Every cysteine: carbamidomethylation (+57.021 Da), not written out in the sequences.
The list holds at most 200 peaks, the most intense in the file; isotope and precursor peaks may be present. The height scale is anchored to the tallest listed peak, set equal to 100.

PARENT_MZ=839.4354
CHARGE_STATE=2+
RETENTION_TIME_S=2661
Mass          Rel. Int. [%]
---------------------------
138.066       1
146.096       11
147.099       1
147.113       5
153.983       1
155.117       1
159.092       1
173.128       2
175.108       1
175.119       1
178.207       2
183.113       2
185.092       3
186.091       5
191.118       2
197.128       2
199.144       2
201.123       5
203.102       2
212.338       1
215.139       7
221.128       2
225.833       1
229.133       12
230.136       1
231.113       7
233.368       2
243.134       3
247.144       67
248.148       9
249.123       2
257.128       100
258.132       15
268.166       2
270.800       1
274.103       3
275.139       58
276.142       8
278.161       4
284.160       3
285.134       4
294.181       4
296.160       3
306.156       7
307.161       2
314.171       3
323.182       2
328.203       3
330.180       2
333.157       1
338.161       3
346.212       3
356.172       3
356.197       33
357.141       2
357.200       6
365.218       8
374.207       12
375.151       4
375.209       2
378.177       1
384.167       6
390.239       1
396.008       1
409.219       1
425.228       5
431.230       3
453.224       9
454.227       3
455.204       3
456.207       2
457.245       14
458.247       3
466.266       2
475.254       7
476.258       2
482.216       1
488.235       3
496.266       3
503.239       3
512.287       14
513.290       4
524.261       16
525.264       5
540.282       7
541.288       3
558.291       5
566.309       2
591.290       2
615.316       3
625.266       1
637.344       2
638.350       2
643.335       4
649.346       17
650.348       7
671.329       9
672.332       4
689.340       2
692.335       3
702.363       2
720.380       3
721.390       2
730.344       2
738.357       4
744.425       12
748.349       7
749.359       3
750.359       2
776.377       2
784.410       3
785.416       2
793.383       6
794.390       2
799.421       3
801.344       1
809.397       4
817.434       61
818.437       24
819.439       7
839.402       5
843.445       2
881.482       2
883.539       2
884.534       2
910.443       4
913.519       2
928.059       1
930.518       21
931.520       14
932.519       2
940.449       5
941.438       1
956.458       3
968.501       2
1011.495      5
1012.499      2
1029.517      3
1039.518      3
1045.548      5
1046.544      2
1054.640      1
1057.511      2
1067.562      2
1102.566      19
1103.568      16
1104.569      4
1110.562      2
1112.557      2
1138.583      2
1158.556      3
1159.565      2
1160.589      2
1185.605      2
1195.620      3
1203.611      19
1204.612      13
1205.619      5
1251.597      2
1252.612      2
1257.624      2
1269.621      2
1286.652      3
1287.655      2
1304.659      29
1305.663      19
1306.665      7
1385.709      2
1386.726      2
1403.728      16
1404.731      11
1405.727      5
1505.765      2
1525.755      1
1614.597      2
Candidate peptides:
1) (+26.02)-FTVTTGDIPAHFAFK (0.80)
Observed mass: 1676.856 Da
Peak assignments:
| m/z | ion |
|---|---|
| 146.10 | a1 |
| 147.10 | a1 M+1 |
| 147.11 | y1 |
| 173.13 | internal-TV-28 |
| 175.11 | internal-TT-28 |
| 183.11 | internal-TV-18 |
| 185.09 | internal-TT-18 |
| 201.12 | internal-TV |
| 203.10 | internal-TT |
| 247.14 | a2 |
| 248.15 | a2 M+1 |
| 257.13 | b2-18 |
| 258.13 | b2-18 M+1 |
| 274.10 | internal-TGD |
| 275.14 | b2 |
| 276.14 | b2 M+1 |
| 285.13 | internal-HF |
| 294.18 | y2 |
| 306.16 | internal-PAH |
| 307.16 | internal-PAH M+1 |
| 346.21 | a3 |
| 356.17 | internal-AHF |
| 356.20 | b3-18 |
| 357.20 | b3-18 M+1 |
| 365.22 | y3 |
| 374.21 | b3 |
| 375.15 | internal-TTGD |
| 375.21 | b3 M+1 |
| 409.22 | y7^2+ |
| 453.22 | internal-PAHF |
| 454.23 | internal-PAHF M+1 |
| 457.25 | b4-18 |
| 458.25 | b4-18 M+1 |
| 475.25 | b4 |
| 476.26 | b4 M+1 |
| 503.24 | internal-HFAF |
| 512.29 | y4 |
| 513.29 | y4 M+1 |
| 524.26 | internal-PAHFA |
| 525.26 | internal-PAHFA M+1 |
| 558.29 | b5-18 |
| 615.32 | b6-18 |
| 649.35 | y5 |
| 650.35 | y5 M+1 |
| 671.33 | internal-PAHFAF |
| 672.33 | internal-PAHFAF M+1 |
| 702.36 | y13^2+ |
| 720.38 | y6 |
| 721.39 | y6 M+1 |
| 730.34 | b7-18 |
| 748.35 | b7 |
| 749.36 | b7 M+1 |
| 750.36 | b7 M+2 |
| 817.43 | y7 |
| 818.44 | y7 M+1 |
| 819.44 | y7 M+2 |
| 930.52 | y8 |
| 931.52 | y8 M+1 |
| 932.52 | y8 M+2 |
| 1029.52 | b10 |
| 1045.55 | y9 |
| 1046.54 | y9 M+1 |
| 1102.57 | y10 |
| 1103.57 | y10 M+1 |
| 1104.57 | y10 M+2 |
| 1185.61 | y11-18 |
| 1203.61 | y11 |
| 1204.61 | y11 M+1 |
| 1205.62 | y11 M+2 |
| 1286.65 | y12-18 |
| 1287.66 | y12-18 M+1 |
| 1304.66 | y12 |
| 1305.66 | y12 M+1 |
| 1306.67 | y12 M+2 |
| 1385.71 | y13-18 |
| 1403.73 | y13 |
| 1404.73 | y13 M+1 |
| 1405.73 | y13 M+2 |

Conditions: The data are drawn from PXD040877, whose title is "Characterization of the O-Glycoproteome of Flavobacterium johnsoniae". The specimen is from Flavobacterium johnsoniae UW101. Sample details: strain: UW101; extract: SDS-PAGE gel bands, trypsin digest. Digested with trypsin. Instrument used: Orbitrap Fusion Lumos.